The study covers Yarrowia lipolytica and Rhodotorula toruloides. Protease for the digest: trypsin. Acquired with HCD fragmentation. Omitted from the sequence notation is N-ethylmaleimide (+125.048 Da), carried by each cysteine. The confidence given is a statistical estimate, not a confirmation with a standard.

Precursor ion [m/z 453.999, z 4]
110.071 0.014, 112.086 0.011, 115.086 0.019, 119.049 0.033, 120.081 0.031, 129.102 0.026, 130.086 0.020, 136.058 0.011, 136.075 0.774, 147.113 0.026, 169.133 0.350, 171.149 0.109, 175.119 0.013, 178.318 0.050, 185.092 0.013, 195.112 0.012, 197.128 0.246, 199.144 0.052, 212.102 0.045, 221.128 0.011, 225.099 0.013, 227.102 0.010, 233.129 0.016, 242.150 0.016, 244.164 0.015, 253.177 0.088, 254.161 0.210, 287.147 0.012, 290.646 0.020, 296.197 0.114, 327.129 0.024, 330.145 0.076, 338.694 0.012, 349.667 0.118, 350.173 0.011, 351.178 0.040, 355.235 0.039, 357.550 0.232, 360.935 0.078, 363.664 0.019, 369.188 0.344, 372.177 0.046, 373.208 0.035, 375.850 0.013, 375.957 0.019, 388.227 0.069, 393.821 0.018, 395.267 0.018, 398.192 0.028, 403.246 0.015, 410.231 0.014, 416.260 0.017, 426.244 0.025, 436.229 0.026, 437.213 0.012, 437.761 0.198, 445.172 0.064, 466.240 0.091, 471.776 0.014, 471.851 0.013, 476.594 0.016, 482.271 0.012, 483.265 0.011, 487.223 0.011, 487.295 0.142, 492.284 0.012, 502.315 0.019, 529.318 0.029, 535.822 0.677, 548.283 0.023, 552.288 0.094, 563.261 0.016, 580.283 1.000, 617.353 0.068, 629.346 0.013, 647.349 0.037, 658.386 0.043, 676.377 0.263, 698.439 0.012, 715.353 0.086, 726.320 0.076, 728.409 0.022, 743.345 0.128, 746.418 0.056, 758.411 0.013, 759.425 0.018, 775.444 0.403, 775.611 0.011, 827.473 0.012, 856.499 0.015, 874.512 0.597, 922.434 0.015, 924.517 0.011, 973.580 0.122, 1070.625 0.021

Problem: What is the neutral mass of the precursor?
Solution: 1811.967 Da, the result of (m/z minus 1.00728) times 4.

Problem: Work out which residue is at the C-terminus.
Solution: Lysine, symbol K.

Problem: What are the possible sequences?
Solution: {"RPDPNYPVVVFRPEK": "99%"}

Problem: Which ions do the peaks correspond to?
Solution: 112.086 (immonium R-NH3), 120.081 (immonium F), 129.102 (y1-H2O), 130.086 (y1-NH3), 136.075 (immonium Y), 147.113 (y1), 169.133 (int. PV-CO), 171.149 (int. VV-CO), 197.128 (int. PV), 199.144 (int. VV), 212.102 (int. PN), 227.102 (int. PE), 254.161 (b2), 290.646 (b5 2+), 296.197 (int. PVV), 327.129 (int. DPN), 338.694 (y5 2+), 351.178 (b3-H2O), 357.550 (y9 3+), 363.664 (b6-NH3 2+), 369.188 (b3), 372.177 (b6 2+), 373.208 (y3), 388.227 (y6 2+), 395.267 (int. PVVV), 403.246 (int. VFR), 437.761 (y7 2+), 466.240 (b4), 482.271 (y12 3+), 487.295 (y8 2+), 502.315 (int. VVFR), 535.822 (y9 2+), 552.288 (a5), 563.261 (b5-NH3), 580.283 (b5), 617.353 (y10 2+), 676.377 (y5), 698.439 (int. PVVVFR), 715.353 (a6), 726.320 (b6-NH3), 743.345 (b6), 775.444 (y6), 856.499 (y7-H2O), 874.512 (y7), 922.434 (b8-NH3), 973.580 (y8)

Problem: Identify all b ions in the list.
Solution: b2, b3, b4, b5 and b6.